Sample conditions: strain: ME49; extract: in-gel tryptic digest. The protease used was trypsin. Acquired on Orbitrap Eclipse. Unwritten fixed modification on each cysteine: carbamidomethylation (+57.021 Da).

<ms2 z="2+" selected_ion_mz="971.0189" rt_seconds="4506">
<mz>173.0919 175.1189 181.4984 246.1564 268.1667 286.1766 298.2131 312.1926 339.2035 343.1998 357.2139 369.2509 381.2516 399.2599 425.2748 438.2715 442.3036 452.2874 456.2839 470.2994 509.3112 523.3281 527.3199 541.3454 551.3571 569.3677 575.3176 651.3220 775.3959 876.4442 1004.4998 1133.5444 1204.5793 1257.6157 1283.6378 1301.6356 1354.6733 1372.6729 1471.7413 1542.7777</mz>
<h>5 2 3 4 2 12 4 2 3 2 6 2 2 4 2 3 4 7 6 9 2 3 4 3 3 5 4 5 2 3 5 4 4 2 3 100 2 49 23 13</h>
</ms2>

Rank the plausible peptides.
TALLAVAPAEQTAETVEAR
Confidence in the match: 99%

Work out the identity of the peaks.
  175.12 y1
  246.16 y2
  575.32 y5
  775.40 y7
  876.44 y8
  1004.50 y9
  1133.54 y10
  1204.58 y11
  1301.64 y12
  651.32 y12++
  1372.67 y13
  1471.74 y14
  1542.78 y15
  173.09 b2
  286.18 b3
  399.26 b4
  470.30 b5
  569.37 b6
  1354.67 y13-H2O
  268.17 b3-H2O
  381.25 b4-H2O
  452.29 b5-H2O
  551.36 b6-H2O
  442.30 a5
  298.21 internal-ALL
  339.20 internal-AVAP
  369.25 internal-ALLA

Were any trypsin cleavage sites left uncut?
It has none.

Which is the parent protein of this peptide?
C3H1-type domain-containing protein (TGME49_306400, S8G6X4), residues 61 to 79.

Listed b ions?
b2, b3, b4, b5 and b6.

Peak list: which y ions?
y1, y2, y5, y7, y8, y9, y10, y11, y12, y13, y14 and y15.